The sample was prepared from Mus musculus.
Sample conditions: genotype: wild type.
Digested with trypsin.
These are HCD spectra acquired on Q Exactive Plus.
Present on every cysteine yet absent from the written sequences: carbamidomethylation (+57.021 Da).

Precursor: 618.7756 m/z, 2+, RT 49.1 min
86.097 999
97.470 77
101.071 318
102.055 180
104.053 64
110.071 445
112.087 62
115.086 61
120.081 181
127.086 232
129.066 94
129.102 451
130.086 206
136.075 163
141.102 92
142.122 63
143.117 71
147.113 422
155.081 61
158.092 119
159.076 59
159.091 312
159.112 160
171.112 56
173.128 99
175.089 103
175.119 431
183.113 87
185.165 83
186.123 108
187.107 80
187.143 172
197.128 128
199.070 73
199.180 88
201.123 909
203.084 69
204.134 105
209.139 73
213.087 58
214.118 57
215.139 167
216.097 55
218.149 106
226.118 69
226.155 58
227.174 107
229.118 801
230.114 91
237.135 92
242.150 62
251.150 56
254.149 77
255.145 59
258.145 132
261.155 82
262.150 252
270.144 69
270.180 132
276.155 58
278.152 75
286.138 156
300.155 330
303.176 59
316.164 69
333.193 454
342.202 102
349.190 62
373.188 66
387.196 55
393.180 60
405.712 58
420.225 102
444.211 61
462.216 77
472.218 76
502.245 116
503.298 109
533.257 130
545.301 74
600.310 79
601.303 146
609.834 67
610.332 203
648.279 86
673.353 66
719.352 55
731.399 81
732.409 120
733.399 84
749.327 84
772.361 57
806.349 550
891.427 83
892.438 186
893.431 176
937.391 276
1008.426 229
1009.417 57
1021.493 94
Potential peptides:
1. DLAMGTDAEGEK 99%
Modifications: none; Molecular formula: C49H81N13O22S; Calculated mass: 1235.5340 Da; Precursor error: +2.2 ppm; Bond coverage: 9 of 11; From protein: Syntaxin-binding protein 1 (Stxbp1, O08599); Residues: 371-382; Taxon: Mus musculus; Precursor neutral mass: 1235.537 Da; Specificity: one end was not made by the enzyme; Residues whose order the peaks leave open: D1-L2, E9-G10
Peak assignments:
86.10  immonium L/I
201.12  a2
229.12  b2
806.35  y8
129.10  y1-18
147.11  y1
300.16  b3
937.39  y9
1008.43  y10
130.09  y1-17
102.06  immonium E
258.15  y2-18
533.26  y5
648.28  y6
749.33  y7
462.22  y4
373.19  int. LAMG
104.05  immonium M
444.21  y4-18
276.16  y2